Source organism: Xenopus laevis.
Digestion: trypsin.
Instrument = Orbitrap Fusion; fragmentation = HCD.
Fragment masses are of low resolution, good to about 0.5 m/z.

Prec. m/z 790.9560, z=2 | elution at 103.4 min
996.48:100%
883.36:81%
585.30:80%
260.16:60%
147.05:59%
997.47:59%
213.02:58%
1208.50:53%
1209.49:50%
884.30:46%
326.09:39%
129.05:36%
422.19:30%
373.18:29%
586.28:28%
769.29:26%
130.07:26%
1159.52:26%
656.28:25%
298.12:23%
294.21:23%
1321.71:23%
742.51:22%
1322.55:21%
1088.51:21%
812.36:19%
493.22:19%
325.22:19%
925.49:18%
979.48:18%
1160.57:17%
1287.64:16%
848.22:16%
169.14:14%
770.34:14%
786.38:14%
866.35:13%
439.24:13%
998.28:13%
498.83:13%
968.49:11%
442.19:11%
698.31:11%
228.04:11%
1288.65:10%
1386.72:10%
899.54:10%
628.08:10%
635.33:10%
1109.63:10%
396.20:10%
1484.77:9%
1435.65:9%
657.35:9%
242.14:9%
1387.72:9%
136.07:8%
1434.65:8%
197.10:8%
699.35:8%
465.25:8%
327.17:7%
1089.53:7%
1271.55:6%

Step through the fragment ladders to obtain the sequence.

A neutral mass of 1579.897 Da follows from the precursor at m/z 790.9560 with charge 2+.

y ladder as read from the C-terminus, with water plus a proton (19.018) as the base:
y1 147.05: +128.03 = K/Q
y2 260.16: +113.11 = L/I
y3 373.18: +113.02 = L/I
y5 585.30: +212.12 = a gap (could be D + P, or L/I + V, in either order)
y6 698.31: +113.01 = L/I
y7 812.36: +114.05 = N
y8 925.49: +113.13 = L/I
y9 1088.51: +163.02 = Y
y10 1159.52: +71.01 = A
y11 1287.64: +128.12 = K/Q
y12 1386.72: +99.08 = V
Last y ion to whole peptide (MH+): 194.18 = a gap (could be G + H, or P + P, in either order)

The b series goes from the N-terminus, and its starting value is a proton (1.007):
b 294.21: +293.20 = a gap (could be H + R, in either order)
b 422.19: +127.98 = K/Q
b 493.22: +71.03 = A
b 656.28: +163.06 = Y
b 769.29: +113.01 = L/I
b 883.36: +114.07 = N
b 996.48: +113.12 = L/I
b 1208.50: +212.02 = a gap (could be D + P, or L/I + V, in either order)
b 1321.71: +113.21 = L/I
b 1434.65: +112.94 = L/I
Last b ion to MH+ minus water: 128.24 = K/Q

Putting the steps together: <gap 194.18>V(K/Q)AYLNL<gap 212.02>LL(K/Q). This is not a full sequence. Any L could be I.

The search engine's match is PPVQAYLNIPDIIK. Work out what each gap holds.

PP weighs 194.106, for the gap of 194.18.
PD weighs 212.080, for the gap of 212.02.
Total: 1579.897 Da calculated, 1579.897 Da from the precursor.

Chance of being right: 99%
Assignments:
mz,ion
129.05,y1-H2O
136.07,immonium Y
147.05,y1
242.14,y2-H2O
260.16,y2
294.21,b3
373.18,y3
422.19,b4
465.25,a5
493.22,b5
585.30,y5
586.28,y5 isotope
635.33,y11-H2O++
656.28,b6
657.35,b6 isotope
698.31,y6
742.51,y13++
769.29,b7
770.34,b7 isotope
812.36,y7
866.35,b8-NH3
883.36,b8
884.30,b8 isotope
925.49,y8
968.49,a9
979.48,b9-NH3
996.48,b9
997.47,b9 isotope
1088.51,y9
1089.53,y9 isotope
1159.52,y10
1160.57,y10 isotope
1208.50,b11
1209.49,b11 isotope
1287.64,y11
1288.65,y11 isotope
1321.71,b12
1322.55,b12 isotope
1386.72,y12
1387.72,y12 isotope
1434.65,b13